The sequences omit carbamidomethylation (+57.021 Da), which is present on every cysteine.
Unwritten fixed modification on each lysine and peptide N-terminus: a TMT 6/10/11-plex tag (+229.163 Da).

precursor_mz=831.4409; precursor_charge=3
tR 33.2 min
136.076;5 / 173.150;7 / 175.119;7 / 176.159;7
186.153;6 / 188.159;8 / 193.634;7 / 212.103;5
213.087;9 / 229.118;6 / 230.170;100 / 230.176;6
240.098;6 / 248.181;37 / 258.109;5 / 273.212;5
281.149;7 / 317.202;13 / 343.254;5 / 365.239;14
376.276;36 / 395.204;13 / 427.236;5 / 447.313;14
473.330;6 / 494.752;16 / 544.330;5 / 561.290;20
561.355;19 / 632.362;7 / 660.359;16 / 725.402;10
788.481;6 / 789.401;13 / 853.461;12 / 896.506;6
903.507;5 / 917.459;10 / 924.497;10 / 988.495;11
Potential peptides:
1. SPM(ox)VEQAVQTSSVDNLNAK | 0.99
Calculated monoisotopic mass: 2491.2994 Da
Precursor error: +0.6 ppm
Explained intensity: 61%
Cleavages seen: 11 of 18
From protein: LSM family member 14B (Lsm14b, A0A0G2JZY0)
Protein's organism: Rattus norvegicus
Precursor neutral mass: 2491.301 Da
Annotated peaks:
m/z 230.170: whole tag
m/z 317.202: b1
m/z 376.276: y1
m/z 447.313: y2
m/z 544.330: y3-NH3
m/z 561.290: b3
m/z 561.355: y3
m/z 632.362: a4
m/z 660.359: b4
m/z 725.402: b5-CH4SO
m/z 788.481: y5
m/z 789.401: b5
m/z 853.461: b6-CH4SO
m/z 903.507: y6
m/z 917.459: b6
m/z 924.497: b7-CH4SO
m/z 988.495: b7

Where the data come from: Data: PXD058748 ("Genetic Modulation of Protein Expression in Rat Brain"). Organism: Rattus norvegicus. Sample details: material: whole brain. The digestion used trypsin. For these measurements the instrument was Orbitrap Fusion and fragmentation was done by HCD.